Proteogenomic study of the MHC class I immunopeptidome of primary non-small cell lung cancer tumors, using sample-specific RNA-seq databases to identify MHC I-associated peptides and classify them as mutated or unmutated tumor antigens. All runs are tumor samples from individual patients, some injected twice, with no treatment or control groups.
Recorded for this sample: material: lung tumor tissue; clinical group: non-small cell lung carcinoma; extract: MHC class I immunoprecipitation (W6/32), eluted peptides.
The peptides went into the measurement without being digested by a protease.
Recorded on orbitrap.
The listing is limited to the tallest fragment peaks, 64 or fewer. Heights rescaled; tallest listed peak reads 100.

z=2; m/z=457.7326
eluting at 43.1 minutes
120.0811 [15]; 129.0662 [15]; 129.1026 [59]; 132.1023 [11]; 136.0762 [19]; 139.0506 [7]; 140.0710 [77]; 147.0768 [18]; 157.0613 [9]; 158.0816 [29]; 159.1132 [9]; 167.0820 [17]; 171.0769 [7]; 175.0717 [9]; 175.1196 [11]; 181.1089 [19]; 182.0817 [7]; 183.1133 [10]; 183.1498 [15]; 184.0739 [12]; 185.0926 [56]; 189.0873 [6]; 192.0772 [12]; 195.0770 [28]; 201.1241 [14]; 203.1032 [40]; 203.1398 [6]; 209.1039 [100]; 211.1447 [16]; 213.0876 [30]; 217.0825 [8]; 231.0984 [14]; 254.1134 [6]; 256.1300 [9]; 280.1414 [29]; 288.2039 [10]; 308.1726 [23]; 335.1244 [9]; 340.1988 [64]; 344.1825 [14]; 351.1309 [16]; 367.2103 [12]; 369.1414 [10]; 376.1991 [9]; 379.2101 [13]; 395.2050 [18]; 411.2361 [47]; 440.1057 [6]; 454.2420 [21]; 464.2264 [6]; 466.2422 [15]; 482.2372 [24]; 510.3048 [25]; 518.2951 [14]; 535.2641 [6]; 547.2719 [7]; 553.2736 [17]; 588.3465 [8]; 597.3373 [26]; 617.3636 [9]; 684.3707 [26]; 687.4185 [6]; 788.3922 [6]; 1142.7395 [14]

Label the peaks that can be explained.
* 132.1023 = y1
* 203.1032 = a2
* 203.1398 = y2
* 213.0876 = b2-H2O
* 231.0984 = b2
* 280.1414 = AHA internal
* 308.1726 = VAH internal
* 340.1988 = y3
* 379.2101 = VAHA internal
* 395.2050 = SVAH internal
* 411.2361 = y4
* 510.3048 = y5
* 597.3373 = y6
* 684.3707 = y7

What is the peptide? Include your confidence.
ETSSVAHAL
ID confidence: secure, 99%